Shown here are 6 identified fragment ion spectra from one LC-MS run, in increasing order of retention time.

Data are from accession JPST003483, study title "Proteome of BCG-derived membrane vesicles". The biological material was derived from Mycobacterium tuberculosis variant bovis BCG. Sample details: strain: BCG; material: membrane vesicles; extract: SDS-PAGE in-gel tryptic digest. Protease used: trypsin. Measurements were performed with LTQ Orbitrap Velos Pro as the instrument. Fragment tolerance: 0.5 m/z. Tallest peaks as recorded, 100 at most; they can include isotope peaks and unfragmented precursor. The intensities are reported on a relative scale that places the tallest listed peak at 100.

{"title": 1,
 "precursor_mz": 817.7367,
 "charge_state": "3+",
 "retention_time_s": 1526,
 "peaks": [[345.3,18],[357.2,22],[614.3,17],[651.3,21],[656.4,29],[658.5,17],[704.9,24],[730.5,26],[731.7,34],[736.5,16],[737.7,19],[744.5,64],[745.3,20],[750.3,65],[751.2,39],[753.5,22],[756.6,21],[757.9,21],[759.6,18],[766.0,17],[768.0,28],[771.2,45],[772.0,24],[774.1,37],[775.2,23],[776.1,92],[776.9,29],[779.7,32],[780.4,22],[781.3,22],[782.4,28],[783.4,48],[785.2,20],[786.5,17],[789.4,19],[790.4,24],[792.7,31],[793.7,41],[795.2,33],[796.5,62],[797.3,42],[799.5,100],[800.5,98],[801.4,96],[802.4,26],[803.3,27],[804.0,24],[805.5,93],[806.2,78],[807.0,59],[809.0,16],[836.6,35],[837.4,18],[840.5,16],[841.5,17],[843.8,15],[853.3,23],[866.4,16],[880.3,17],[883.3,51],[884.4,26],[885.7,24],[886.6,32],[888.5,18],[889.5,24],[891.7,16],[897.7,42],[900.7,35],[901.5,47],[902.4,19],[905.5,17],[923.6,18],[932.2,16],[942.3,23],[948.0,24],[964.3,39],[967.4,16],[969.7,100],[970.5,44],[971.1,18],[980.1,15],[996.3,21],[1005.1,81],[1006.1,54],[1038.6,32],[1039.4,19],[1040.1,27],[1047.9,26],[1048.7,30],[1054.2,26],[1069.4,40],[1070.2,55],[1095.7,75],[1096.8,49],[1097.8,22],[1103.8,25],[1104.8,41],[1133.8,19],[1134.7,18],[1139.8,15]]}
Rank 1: NAQEAHEAIRPAGETFATPDAVR (98%)
Mods: none | Bond coverage: 10 of 22 | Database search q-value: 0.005 | Taxon: Mycobacterium tuberculosis
Peaks accounted for: y3 (345.3), b6 (651.3), y6 (658.5), y14 2+ (744.5), b7 (780.4), y16 2+ (836.6), b17 2+ (897.7), b18 2+ (948.0), b9 (964.3), y18 2+ (969.7), y19 2+ (1005.1), b20 2+ (1054.2), y20 2+ (1069.4), y21 2+ (1133.8)

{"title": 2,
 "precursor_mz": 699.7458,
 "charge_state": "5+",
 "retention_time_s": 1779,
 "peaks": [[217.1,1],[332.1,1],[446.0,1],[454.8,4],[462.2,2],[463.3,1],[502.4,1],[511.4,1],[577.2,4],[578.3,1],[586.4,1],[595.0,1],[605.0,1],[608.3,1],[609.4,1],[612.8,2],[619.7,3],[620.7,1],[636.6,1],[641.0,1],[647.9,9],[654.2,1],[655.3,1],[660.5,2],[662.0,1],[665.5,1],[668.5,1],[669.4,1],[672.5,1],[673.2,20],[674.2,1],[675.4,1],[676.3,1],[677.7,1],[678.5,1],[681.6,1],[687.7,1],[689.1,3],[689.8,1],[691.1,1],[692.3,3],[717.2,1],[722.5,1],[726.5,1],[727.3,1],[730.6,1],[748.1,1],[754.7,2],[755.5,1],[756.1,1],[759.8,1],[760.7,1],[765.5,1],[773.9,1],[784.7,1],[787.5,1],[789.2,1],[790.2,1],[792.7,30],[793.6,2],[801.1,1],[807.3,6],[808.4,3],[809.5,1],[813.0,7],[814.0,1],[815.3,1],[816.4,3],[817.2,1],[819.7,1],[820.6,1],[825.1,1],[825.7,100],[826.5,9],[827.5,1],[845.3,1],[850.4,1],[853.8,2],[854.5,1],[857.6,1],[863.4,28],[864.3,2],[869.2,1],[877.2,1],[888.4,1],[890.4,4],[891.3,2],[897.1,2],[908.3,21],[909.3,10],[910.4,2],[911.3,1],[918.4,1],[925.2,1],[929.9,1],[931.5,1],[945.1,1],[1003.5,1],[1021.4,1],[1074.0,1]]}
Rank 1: TKLDDIELDDNAKPANSHVALNVITDDDGTER (90%)
Mods: none | Bond coverage: 7 of 31 | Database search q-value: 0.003 | Taxon: Mycobacterium tuberculosis
Peaks accounted for: y8 2+ (454.8), y4 (462.2), y4 isotope (463.3), y5 (577.2), y5 isotope (578.3), y6 (692.3), b22 3+ (792.7), y7 (807.3), y7 isotope (808.4), b23 3+ (825.7), b24 3+ (863.4), y8-H2O (890.4), y8 (908.3), y8 isotope (909.3)

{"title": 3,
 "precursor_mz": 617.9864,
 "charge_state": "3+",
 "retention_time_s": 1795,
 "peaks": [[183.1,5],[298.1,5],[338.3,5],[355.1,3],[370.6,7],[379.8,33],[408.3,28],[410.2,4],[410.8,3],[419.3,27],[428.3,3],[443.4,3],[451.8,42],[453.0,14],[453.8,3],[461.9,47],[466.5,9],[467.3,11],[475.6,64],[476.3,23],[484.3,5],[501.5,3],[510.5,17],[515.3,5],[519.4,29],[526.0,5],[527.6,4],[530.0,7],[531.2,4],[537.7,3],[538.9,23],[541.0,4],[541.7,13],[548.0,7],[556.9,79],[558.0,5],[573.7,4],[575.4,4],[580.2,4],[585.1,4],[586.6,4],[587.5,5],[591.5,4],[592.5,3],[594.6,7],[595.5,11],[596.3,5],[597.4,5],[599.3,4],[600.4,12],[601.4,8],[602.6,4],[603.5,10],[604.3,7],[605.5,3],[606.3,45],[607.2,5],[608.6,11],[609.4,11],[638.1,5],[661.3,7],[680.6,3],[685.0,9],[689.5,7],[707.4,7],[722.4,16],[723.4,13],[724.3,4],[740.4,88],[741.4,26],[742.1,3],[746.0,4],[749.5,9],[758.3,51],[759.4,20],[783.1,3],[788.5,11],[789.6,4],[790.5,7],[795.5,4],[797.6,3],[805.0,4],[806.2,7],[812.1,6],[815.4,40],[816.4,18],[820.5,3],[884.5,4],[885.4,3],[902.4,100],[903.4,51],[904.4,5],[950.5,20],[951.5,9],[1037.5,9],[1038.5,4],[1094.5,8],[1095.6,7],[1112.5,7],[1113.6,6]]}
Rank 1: QILEQQPISGPGEWNR (99%)
Mods: none | Bond coverage: 8 of 15 | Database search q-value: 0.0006
Peaks accounted for: b3 (355.1), y6 2+ (379.8), y7 2+ (408.3), b7 2+ (419.3), y8 2+ (451.8), b8 2+ (475.6), b4 (484.3), b9-H2O 2+ (510.5), b9 2+ (519.4), b10-H2O 2+ (538.9), y10 2+ (556.9), y5 (661.3), y12 2+ (685.0), b6-H2O (722.4), b6 (740.4), b6 isotope (741.4), y13 2+ (749.5), y6 (758.3), y6 isotope (759.4), y7 (815.4), y7 isotope (816.4), y8 (902.4), y8 isotope (903.4), b8 (950.5), b8 isotope (951.5), b9 (1037.5), b9 isotope (1038.5), y10 (1112.5), y10 isotope (1113.6)

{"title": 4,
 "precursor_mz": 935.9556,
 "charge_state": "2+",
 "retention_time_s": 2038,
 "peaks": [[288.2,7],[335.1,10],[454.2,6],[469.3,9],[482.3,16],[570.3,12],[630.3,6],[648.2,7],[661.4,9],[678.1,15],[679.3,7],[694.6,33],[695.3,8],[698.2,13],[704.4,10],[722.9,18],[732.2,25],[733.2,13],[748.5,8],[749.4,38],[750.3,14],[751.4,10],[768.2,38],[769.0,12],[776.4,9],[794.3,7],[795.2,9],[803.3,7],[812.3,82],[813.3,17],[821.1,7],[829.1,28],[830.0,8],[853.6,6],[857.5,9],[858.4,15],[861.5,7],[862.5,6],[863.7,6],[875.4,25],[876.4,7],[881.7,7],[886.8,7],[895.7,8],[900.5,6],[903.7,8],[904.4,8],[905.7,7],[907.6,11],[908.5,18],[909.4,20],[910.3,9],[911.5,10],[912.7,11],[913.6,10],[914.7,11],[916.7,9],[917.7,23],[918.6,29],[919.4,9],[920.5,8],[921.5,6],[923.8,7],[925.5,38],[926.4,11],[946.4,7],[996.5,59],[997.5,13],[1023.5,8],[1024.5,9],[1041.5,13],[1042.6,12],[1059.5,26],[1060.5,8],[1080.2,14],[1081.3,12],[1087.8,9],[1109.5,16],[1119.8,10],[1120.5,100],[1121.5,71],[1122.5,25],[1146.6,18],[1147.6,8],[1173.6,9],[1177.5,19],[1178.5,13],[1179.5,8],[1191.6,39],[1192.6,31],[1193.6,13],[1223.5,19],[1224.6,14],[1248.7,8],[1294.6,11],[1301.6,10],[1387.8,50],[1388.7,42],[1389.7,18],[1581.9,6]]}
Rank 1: TFAEQANLAINQTFM(+15.99)R (99%)
Mods: oxidation on M15 | Bond coverage: 10 of 15 | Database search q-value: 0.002 | Taxon: Mycobacterium tuberculosis
Peaks accounted for: y3 (469.3), y4 (570.3), b6-H2O (630.3), b6 (648.2), y5 (698.2), y13 2+ (776.4), y6-H2O (794.3), y6 (812.3), y6 isotope (813.3), b8-NH3 (858.4), b8 (875.4), b8 isotope (876.4), y7 (925.5), y7 isotope (926.4), b9 (946.4), y8 (996.5), y8 isotope (997.5), b10-H2O (1041.5), b10 (1059.5), b10 isotope (1060.5), y9 (1109.5), b11 (1173.6), y10 (1223.5), y10 isotope (1224.6), y11 (1294.6), b12 (1301.6)

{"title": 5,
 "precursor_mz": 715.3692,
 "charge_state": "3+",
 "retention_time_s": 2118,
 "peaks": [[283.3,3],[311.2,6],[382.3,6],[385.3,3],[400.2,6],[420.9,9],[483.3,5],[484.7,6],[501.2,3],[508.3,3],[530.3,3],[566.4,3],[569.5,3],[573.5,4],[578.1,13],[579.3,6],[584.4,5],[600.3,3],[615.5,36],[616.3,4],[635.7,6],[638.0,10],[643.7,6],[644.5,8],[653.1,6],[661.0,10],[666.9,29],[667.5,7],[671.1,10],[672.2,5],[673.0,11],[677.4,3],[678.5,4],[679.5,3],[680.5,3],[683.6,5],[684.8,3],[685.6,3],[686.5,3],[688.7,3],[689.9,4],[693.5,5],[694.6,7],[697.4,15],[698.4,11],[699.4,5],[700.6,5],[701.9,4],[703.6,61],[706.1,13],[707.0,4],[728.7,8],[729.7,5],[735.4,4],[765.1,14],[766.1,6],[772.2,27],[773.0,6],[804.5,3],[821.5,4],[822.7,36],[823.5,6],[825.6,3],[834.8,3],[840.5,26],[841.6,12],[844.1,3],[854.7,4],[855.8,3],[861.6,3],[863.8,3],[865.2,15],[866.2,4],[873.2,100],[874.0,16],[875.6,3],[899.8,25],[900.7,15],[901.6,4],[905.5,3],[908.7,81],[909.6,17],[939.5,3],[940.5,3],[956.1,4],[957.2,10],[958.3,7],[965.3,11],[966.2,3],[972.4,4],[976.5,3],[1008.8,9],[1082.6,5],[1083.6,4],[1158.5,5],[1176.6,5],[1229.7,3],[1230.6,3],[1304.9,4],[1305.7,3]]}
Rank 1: GASLATTSDADWKPVADILGR (99%)
Mods: none | Bond coverage: 11 of 20 | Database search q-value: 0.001
Peaks accounted for: b4-H2O (311.2), b5 (400.2), y8 2+ (420.9), b6-H2O (483.3), b6 (501.2), y10 2+ (578.1), y12 2+ (671.1), y19 3+ (673.0), y14 2+ (772.2), b9 (804.5), y15 2+ (822.7), y8 (840.5), y8 isotope (841.6), y16 2+ (873.2), y17 2+ (908.7), b19 2+ (957.2), y18 2+ (965.3), y19 2+ (1008.8), b12 (1176.6)

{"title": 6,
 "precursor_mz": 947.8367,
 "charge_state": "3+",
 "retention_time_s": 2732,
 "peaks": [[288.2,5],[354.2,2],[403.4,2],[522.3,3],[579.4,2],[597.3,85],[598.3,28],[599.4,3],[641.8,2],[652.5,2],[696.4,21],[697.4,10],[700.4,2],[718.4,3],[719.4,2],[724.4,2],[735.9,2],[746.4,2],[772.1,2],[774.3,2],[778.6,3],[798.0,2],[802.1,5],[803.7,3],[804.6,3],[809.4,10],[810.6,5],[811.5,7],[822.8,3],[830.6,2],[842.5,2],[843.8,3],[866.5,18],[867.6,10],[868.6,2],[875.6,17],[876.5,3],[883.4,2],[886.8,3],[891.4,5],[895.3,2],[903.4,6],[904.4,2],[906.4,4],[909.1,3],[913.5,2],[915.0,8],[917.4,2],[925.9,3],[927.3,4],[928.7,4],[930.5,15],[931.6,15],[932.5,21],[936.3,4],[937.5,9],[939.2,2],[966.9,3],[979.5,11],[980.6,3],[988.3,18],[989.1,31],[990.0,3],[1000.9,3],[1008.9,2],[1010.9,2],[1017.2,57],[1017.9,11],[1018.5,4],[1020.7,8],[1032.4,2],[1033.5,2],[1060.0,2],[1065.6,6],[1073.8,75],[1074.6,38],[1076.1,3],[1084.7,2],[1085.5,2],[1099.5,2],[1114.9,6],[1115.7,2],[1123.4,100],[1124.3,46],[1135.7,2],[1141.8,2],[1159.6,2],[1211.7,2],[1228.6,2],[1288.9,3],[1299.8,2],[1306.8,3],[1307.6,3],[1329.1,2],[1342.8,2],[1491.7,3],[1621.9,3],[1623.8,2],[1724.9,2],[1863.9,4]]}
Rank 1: QGPAPAPVTEPLFDAEELIGIVPPDLR (99%)
Mods: none | Bond coverage: 13 of 26 | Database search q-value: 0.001 | Taxon: Mycobacterium tuberculosis
Peaks accounted for: y2 (288.2), b4 (354.2), y3 (403.4), b6 (522.3), y5-H2O (579.4), y5 (597.3), y5 isotope (598.3), y6 (696.4), y6 isotope (697.4), b8 (718.4), b8 isotope (719.4), y7 (809.4), y7 isotope (810.6), y15 2+ (842.5), y8 (866.5), y8 isotope (867.6), b17 2+ (875.6), b10-H2O (930.5), y9 (979.5), y9 isotope (980.6), b19 2+ (988.3), b20 2+ (1017.2), b21 2+ (1073.8), b22 2+ (1123.4), b15 (1491.7)